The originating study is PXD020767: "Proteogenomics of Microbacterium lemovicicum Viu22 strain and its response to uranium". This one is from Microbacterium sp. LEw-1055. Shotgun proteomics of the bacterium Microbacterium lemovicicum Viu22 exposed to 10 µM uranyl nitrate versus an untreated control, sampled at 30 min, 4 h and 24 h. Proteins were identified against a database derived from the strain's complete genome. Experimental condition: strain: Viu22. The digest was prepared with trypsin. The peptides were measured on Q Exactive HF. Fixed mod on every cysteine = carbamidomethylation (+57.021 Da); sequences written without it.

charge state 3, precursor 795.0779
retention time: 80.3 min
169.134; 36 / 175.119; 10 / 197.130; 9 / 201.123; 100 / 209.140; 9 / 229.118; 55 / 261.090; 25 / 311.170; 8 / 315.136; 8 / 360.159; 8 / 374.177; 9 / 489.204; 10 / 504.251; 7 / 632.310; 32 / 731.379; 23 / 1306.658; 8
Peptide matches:
1) DLMELYGVRPELVHVQGSGQR | strong, 90%
Modified residues: none; Elemental formula: C103H167N31O32S; Mass error: +0.2 ppm; Cleavages seen: 7 of 20; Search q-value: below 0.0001
Peak annotations: 175.119: y1; 201.123: a2; 229.118: b2; 261.090: internal-ME; 360.159: b3; 374.177: internal-LME; 489.204: b4; 504.251: y5; 632.310: y6; 731.379: y7